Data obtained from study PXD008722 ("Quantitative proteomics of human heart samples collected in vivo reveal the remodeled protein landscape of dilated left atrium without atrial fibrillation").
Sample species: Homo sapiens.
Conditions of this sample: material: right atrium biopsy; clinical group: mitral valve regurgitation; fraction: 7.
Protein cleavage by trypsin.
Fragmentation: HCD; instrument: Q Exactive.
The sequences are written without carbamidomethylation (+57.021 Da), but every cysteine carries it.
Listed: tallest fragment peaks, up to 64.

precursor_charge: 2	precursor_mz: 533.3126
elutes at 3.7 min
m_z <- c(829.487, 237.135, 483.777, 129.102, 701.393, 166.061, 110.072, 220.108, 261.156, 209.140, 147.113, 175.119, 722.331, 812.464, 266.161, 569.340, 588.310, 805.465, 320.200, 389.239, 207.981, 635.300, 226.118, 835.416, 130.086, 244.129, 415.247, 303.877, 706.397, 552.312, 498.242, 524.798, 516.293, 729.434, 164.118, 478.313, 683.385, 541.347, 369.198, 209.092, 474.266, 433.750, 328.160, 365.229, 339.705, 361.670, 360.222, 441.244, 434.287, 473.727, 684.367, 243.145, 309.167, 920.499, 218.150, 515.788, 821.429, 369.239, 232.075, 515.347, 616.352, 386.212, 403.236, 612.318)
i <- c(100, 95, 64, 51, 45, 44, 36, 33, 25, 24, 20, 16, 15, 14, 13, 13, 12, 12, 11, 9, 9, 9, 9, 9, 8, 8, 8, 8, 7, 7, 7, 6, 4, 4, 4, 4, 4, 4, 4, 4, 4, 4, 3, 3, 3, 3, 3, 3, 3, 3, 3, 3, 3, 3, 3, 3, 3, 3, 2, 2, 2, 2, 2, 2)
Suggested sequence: VHKINNVNK (prob. 0.99)
Modified residues: none | Elemental formula: C46H80N16O13 | Calculated mass: 1064.6091 Da | Mass error: +1.5 ppm | Matched intensity: 68% | Bond coverage: 8 of 8 | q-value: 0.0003 | Protein match: Alpha-actinin-4 (ACTN4, O43707) | Taxon: Homo sapiens | Residues whose order the peaks leave open: none
Assignments:
- immonium H, 110.072
- y1-H2O, 129.102
- y1-NH3, 130.086
- y1, 147.113
- a2, 209.140
- b2, 237.135
- y2-H2O, 243.145
- y2-NH3, 244.129
- y2, 261.156
- internal HK, 266.161
- internal NNV, 328.160
- y3, 360.222
- b3, 365.229
- b7++, 403.236
- y7++, 415.247
- internal INNV, 441.244
- y4, 474.266
- b4, 478.313
- y8++, 483.777
- precursor-NH3++, 524.798
- y5, 588.310
- y6-NH3, 684.367
- y6, 701.393
- b6, 706.397
- b7, 805.465
- y7-NH3, 812.464
- y7, 829.487